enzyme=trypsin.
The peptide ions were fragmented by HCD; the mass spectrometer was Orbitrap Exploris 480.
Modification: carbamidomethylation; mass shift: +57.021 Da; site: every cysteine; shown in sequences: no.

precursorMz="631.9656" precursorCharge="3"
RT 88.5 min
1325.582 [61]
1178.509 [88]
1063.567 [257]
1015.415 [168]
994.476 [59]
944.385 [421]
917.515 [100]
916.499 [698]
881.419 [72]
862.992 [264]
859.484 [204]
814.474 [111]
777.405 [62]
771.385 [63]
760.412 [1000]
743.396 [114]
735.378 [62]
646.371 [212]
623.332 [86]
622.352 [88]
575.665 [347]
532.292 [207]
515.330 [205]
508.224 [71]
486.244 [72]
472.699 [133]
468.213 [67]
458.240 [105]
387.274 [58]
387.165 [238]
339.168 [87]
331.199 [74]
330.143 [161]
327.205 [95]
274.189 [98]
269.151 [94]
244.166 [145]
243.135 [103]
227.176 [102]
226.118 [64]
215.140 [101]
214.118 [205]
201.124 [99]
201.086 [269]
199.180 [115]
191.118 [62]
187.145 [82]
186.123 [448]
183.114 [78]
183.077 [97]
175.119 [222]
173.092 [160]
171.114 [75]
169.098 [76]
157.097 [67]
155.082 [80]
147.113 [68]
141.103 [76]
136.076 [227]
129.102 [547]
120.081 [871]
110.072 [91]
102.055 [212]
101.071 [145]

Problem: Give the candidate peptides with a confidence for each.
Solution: NVLLEFYAPWCGHCK (very high)

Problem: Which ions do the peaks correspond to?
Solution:
120.081 → imm. F
129.102 → y(1)-18
186.123 → a(2)
944.385 → y(7)
136.076 → imm. Y
102.055 → imm. E
214.118 → b(2)
1015.415 → y(8)
472.699 → y(7)^2
327.205 → b(3)
110.072 → imm. H
1178.509 → y(9)
881.419 → y(14)-18^2
508.224 → y(8)^2
147.113 → y(1)
1325.582 → y(10)
Further peaks fit a co-eluting peptide: EAFGVNMQIVR, charge 2, m/z 632.33; its peaks: y(1) 175.119, b(2) 201.086, y(2) 274.189, y(3) 387.274, y(4) 515.330, y(5) 646.371, y(6) 760.412, y(7) 859.484